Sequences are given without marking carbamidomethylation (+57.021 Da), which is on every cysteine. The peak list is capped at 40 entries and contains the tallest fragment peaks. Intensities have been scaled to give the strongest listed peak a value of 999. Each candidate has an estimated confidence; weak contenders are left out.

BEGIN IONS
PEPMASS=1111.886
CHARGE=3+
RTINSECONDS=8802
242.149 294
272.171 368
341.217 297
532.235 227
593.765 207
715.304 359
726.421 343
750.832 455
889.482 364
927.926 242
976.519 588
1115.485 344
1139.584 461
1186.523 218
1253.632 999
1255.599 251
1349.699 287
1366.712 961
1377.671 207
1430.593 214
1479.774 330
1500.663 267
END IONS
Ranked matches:
- IAMESPDEEIANEAIQLIINYSYINLNPR, 90%
Theoretical neutral mass: 3332.6599 Da
Matched intensity: 77%
Bonds covered: 12 of 28
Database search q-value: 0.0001
Stretches of unproven order: I1-S5, P6-I10, N12-A14, I15-L17, I24-N27, P28-R29
Peak labels:
1253.632 y10+
1366.712 y11+
976.519 y8+
1139.584 y9+
272.171 y2+
889.482 y7+
1115.485 b10+
726.421 y6+
1479.774 y12+
341.217 int IIN
242.149 int IQ
1349.699 y11-NH3+
1500.663 b14+
532.235 b5+
1186.523 b11+

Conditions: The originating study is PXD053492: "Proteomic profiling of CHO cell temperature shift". organism=Cricetulus griseus. Sample conditions: strain: CHO-K1 (monoclonal antibody producing); material: cells; medium: SFM-II; treatment: temperature shift to 31 °C. Digestion enzyme: trypsin. The instrument in this experiment was Orbitrap Eclipse; ions were fragmented by HCD.